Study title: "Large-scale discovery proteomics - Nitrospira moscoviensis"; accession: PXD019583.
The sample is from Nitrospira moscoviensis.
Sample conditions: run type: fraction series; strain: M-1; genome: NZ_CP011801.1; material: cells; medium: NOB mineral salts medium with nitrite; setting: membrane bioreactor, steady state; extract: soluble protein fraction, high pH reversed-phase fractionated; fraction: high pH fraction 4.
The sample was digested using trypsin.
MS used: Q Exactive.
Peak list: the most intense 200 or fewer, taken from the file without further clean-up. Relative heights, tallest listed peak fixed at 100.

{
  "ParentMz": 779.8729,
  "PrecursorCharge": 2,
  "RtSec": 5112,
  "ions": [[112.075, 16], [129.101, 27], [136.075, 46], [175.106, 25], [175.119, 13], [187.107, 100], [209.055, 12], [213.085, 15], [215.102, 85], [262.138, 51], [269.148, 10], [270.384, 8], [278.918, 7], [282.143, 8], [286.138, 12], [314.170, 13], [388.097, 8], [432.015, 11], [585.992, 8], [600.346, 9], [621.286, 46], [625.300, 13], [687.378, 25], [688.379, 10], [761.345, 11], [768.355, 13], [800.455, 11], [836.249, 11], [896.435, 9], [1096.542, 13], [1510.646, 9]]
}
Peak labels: [(175.106, "y1"), (262.138, "y2"), (621.286, "y5"), (768.355, "y6"), (896.435, "y7"), (215.102, "b2"), (314.170, "b3"), (187.107, "a2"), (213.085, "int PD"), (286.138, "int VAD"), (136.075, "imm Y")]
Peptide: DVVADYKFPDFSK(fo)
Confidence in the match: 0.60
Lower-ranked matches: DVVADYKFPDFS(fo)K (confidence 0.25)
Positional isomers that this scan does not fully resolve.